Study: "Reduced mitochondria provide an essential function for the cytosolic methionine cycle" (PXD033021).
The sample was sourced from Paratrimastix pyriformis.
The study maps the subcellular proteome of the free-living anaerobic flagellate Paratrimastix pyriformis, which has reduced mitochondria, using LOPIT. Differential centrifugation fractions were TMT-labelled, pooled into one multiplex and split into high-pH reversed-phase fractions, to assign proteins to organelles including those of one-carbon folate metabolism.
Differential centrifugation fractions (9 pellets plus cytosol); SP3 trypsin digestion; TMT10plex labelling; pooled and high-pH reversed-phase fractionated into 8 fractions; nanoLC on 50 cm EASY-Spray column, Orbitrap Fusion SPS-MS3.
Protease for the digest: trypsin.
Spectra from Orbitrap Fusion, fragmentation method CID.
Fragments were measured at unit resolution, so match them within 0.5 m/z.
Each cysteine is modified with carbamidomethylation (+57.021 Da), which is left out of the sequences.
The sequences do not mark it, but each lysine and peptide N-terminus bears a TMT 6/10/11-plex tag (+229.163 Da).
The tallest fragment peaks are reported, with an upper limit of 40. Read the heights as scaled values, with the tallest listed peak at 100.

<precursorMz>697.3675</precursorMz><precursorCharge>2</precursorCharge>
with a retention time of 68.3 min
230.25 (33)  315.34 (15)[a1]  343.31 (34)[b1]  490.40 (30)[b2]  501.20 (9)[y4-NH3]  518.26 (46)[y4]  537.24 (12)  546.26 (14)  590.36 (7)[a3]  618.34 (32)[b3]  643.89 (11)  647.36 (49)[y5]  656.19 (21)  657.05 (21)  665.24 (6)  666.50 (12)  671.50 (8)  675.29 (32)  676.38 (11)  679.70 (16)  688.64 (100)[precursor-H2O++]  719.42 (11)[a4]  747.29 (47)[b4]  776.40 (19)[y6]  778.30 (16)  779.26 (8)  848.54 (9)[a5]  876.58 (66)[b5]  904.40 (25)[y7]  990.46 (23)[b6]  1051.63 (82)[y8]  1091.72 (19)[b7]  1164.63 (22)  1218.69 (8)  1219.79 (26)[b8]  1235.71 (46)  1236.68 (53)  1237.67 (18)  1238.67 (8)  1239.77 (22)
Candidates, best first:
#1 LFQEENTQR: near certain
Modified residues: only the fixed ones
Formula: C57[13C]4H97N16[15N]O20
Theoretical neutral mass: 1392.7200 Da
Share of listed intensity explained: 62%
Backbone bonds with an ion: 8 of 8
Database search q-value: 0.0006
Source protein: Cation channel family protein (PAPYR_841, A0ABQ8UZM6)
Residues: 1103-1111
Taxon: Paratrimastix pyriformis
Measured neutral mass: 1392.720 Da